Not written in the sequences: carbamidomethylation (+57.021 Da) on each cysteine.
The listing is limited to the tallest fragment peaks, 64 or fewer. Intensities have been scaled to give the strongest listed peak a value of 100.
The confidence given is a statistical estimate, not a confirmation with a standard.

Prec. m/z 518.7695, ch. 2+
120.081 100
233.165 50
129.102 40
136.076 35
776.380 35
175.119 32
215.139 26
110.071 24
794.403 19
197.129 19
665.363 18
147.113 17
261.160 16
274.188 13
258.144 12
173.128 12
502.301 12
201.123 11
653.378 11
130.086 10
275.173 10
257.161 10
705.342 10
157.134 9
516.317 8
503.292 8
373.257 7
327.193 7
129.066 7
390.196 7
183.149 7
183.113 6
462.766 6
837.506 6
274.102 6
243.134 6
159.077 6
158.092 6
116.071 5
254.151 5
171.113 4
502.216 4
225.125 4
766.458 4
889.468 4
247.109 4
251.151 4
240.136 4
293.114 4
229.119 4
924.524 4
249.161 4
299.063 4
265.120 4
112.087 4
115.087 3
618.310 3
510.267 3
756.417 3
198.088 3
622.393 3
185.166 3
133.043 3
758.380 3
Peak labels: 147.113 y1 +K; 275.173 y2 +Q; 390.196 y3 +D; 618.310 y5 +DL; 705.342 y6 +S; 776.380 y7 +A; 889.468 y8 +L; 261.160 b2 +FL; 129.102 y1-H2O; 130.086 y1-NH3; 257.161 y2-H2O; 258.144 y2-NH3; 233.165 a2; 274.102 ASD internal; 120.081 imm(F)
Top hit: FLASDLDQK, very high, 99%
Modified residues: none; Mass error: +0.7 ppm; Backbone bonds with an ion: 7 of 8; Source protein: Small subunit processome component 20 homolog (UTP20, O75691); Measured neutral mass: 1035.524 Da; Order not shown by the fragments: D5-L6

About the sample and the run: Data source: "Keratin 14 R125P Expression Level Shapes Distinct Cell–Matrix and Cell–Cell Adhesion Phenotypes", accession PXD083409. This one is from Homo sapiens. Experimental condition: material: integrin adhesion complexes from keratinocytes; time: 72 h culture; extract: DTBP-crosslinked integrin adhesion complex isolation, in-gel trypsin digestion. The peptides come from proteins digested with trypsin. MS instrument: Q Exactive HF.